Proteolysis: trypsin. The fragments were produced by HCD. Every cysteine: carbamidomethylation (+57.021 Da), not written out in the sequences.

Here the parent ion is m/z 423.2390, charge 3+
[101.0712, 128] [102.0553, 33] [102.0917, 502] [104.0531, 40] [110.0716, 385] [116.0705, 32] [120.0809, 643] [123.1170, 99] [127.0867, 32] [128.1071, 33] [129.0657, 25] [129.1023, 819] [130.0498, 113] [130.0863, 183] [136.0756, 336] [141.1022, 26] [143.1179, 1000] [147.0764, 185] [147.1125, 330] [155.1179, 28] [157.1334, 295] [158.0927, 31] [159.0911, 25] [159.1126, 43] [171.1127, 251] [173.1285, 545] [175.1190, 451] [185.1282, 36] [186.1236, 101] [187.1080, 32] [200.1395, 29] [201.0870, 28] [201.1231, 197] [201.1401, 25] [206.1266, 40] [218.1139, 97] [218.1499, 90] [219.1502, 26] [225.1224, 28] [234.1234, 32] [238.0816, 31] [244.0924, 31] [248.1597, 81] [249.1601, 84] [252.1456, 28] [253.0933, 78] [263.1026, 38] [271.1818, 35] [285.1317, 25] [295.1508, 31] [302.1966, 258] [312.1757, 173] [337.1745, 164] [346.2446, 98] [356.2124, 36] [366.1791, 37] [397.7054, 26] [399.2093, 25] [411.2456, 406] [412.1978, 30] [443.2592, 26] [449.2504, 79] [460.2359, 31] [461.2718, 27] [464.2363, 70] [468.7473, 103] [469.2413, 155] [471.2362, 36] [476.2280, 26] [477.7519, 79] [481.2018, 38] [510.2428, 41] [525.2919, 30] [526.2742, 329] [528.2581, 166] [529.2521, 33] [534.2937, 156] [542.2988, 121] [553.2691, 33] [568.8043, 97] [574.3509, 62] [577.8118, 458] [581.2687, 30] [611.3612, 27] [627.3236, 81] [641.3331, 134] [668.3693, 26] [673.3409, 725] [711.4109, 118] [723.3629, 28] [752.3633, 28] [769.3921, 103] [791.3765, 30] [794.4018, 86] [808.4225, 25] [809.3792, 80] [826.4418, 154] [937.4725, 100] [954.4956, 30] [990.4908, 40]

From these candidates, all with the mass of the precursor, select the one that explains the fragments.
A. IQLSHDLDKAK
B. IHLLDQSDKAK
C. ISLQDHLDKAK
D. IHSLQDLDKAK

Candidate C, ISLQDHLDKAK. Matched ions (b and y): 7 for A, 6 for B, 13 for C and 6 for D.

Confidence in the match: 99%
Explained peaks:
imm. Q: 101.0712
imm. H: 110.0716
y1-H2O: 129.1023
y1-NH3: 130.0863
y1: 147.1125
a2: 173.1285
y2-H2O: 200.1395
b2: 201.1231
y2: 218.1499
y3: 346.2446
y6^2: 356.2124
DHL internal: 366.1791
y4-H2O: 443.2592
y4: 461.2718
y8-H2O^2: 468.7473
y8-NH3^2: 469.2413
y8^2: 477.7519
DHLD internal: 481.2018
y9-H2O^2: 525.2919
y9^2: 534.2937
y10-H2O^2: 568.8043
y5: 574.3509
y10^2: 577.8118
y6: 711.4109
y7-H2O: 808.4225
y7: 826.4418
y8-NH3: 937.4725
y8: 954.4956